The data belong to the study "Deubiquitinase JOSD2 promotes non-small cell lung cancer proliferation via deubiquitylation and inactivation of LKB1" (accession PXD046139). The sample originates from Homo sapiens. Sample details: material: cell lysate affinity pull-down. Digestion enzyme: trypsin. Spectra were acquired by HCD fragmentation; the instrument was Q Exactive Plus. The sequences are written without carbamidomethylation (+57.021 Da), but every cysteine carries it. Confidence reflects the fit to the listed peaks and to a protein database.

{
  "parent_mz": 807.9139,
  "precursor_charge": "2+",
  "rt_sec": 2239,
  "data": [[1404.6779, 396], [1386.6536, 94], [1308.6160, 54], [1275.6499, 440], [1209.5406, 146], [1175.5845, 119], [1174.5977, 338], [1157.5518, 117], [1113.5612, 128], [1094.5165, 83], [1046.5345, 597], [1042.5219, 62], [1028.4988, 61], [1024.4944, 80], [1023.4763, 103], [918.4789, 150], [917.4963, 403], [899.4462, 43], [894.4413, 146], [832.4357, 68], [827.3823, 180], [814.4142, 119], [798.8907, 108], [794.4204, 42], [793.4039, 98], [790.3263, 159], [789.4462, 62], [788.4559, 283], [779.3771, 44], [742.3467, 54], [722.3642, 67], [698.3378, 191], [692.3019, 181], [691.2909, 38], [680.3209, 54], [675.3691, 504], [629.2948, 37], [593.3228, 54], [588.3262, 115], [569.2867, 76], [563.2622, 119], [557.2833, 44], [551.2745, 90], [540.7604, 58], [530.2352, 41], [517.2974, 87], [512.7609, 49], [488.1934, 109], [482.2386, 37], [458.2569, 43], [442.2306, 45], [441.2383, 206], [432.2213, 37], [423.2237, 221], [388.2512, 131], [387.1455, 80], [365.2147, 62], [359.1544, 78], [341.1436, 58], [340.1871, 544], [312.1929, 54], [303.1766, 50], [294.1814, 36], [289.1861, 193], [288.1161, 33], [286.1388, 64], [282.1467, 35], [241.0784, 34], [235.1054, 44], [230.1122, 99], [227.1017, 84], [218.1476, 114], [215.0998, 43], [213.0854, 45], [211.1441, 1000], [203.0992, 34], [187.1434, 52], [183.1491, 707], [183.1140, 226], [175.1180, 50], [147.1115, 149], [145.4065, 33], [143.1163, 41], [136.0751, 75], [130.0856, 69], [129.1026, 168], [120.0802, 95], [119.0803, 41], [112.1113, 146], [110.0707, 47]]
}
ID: [Delta:H(2)C(2)]-LAETQEEISAEVAAK, 0.85 / anything else, 0.15
Modifications: an acetaldehyde adduct on the N-terminus
Monoisotopic mass: 1613.8148 Da
Bonds covered: 13 of 14
Species: Homo sapiens
Observed mass: 1613.813 Da
Order not shown by the fragments: L1-A2
Assignments: [(211.1441, "b2"), (183.1491, "a2"), (1046.5345, "y10"), (340.1871, "b3"), (675.3691, "y7"), (1275.6499, "y12"), (917.4963, "y9"), (1404.6779, "y13"), (1174.5977, "y11"), (788.4559, "y8"), (423.2237, "b4-H2O"), (441.2383, "b4"), (289.1861, "y3"), (698.3378, "b6"), (827.3823, "b7"), (129.1026, "y1-H2O"), (147.1115, "y1"), (1209.5406, "b11-H2O"), (112.1113, "a1"), (388.2512, "y4"), (1157.5518, "y11-NH3"), (588.3262, "y6"), (218.1476, "y2"), (230.1122, "int TQ"), (1386.6536, "y13-H2O"), (551.2745, "b5-H2O"), (517.2974, "y5"), (359.1544, "int ETQ"), (569.2867, "b5"), (130.0856, "y1-NH3"), (341.1436, "int ETQ-H2O"), (312.1929, "a3"), (1308.6160, "b12-H2O"), (680.3209, "b6-H2O")]